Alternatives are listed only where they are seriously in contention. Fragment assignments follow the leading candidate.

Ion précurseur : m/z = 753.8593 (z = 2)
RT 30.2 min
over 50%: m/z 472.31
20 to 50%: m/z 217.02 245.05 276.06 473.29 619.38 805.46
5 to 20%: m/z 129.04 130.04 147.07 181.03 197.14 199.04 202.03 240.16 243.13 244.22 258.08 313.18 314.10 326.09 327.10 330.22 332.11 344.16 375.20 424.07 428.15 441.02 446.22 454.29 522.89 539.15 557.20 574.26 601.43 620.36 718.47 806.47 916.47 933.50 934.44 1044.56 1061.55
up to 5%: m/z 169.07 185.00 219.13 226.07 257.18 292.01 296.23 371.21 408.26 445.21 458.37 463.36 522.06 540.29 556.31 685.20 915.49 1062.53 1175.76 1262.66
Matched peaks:
147.07 → y(1)
276.06 → y(2)
375.20 → y(3)
472.31 → y(4)
619.38 → y(5)
718.47 → y(6)
805.46 → y(7)
933.50 → y(8)
1061.55 → y(9)
1262.66 → y(11)
245.05 → b(2)
332.11 → b(3)
446.22 → b(4)
574.26 → b(5)
129.04 → y(1)-H2O
258.08 → y(2)-H2O
454.29 → y(4)-H2O
601.43 → y(5)-H2O
915.49 → y(8)-H2O
916.47 → y(8)-NH3
1044.56 → y(9)-NH3
314.10 → b(3)-H2O
428.15 → b(4)-H2O
556.31 → b(5)-H2O
557.20 → b(5)-NH3
685.20 → b(6)-NH3
217.02 → a(2)
473.29 → y(4)+i
620.36 → y(5)+i
806.47 → y(7)+i
934.44 → y(8)+i
1062.53 → y(9)+i
Candidate: DESNQQSVFPVEK [secure, 99%]
Modified residues: none
Chemical formula: C64H99N17O25
Mass error: +2.8 ppm
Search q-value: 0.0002
Residues the ladder does not order: D1-E2

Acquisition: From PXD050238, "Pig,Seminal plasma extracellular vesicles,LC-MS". Sampled organism(s): Sus scrofa domesticus. The sample: strain: Yorkshire; material: seminal plasma extracellular vesicles; extract: ultracentrifugation-isolated vesicles, urea lysis, FASP trypsin digest. Digestion: trypsin. How were the spectra acquired? On Orbitrap Fusion, using HCD. The fragment scans are low resolution (about ±0.5 m/z).